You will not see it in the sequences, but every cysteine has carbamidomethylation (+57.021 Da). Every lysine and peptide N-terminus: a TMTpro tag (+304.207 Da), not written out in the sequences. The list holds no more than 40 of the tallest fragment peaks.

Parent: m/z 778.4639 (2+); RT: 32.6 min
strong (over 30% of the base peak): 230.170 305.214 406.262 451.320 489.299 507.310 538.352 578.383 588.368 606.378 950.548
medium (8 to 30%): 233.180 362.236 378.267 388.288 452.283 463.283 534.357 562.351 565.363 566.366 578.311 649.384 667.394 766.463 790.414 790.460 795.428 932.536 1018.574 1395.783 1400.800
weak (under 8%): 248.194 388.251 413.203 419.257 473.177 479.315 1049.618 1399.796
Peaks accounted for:
| m/z | ion |
|---|---|
| 451.320 | y1 +K |
| 538.352 | y2 +S |
| 667.394 | y3 +E |
| 766.463 | y4 +V |
| 950.548 | y6 +PS |
| 1049.618 | y7 +V |
| 406.262 | b1 +T |
| 507.310 | b2 +T |
| 606.378 | b3 +V |
| 790.460 | b5 +PS |
| 1018.574 | b7 +VE |
| 649.384 | y3-18 |
| 932.536 | y6-18 |
| 489.299 | b2-18 |
| 588.368 | b3-18 |
| 378.267 | a1 |
| 479.315 | a2 |
| 578.383 | a3 |
| 413.203 | internal PSVE |
| 305.214 | tag ion |
Possible peptides:
#1 TTVPSVESK - 0.99
Modified residues: only the fixed ones | Calculated mass: 1554.9114 Da | Intensity explained: 74% | Bonds covered: 7 of 8 | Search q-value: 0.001 | Species: Rattus norvegicus | Precursor neutral mass: 1554.913 Da

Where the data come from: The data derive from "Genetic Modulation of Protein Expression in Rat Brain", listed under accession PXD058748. Taxon: Rattus norvegicus. Experimental condition: material: whole brain. Enzyme: trypsin. Precursors were fragmented using HCD; instrument: Orbitrap Fusion.